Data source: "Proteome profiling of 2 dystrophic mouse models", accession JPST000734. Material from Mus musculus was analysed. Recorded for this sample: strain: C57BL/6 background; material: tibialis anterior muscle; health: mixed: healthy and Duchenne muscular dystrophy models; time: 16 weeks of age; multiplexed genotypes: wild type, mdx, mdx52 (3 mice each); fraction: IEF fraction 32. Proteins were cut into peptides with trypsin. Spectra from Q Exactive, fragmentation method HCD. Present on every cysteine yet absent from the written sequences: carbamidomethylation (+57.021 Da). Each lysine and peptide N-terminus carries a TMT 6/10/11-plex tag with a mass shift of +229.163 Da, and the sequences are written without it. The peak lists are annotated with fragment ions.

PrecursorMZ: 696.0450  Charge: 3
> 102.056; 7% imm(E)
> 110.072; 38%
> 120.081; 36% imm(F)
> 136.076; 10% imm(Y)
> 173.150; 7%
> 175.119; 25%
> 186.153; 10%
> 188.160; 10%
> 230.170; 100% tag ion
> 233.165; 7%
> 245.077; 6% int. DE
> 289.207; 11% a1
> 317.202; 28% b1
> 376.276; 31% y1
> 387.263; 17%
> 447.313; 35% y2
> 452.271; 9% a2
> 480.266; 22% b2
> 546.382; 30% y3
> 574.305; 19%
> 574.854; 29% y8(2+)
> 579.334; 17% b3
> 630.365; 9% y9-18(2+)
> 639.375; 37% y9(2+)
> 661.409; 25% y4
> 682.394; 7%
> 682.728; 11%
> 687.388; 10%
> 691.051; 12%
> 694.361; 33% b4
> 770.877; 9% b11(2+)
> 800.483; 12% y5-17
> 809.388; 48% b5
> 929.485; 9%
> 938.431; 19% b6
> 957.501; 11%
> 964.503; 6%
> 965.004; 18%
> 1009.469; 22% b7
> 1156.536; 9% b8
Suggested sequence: SYVDDEAFIRDVAK
Est. probability: 0.99
Other candidates: nothing close
Formula: C88[13C]8H150N20[15N]2O29; Mass error: -0.8 ppm; Explained intensity: 73%; Bonds covered: 12 of 13; Precursor neutral mass: 2085.113 Da; Termini: one end was not made by the enzyme; Order not shown by the fragments: I9-R10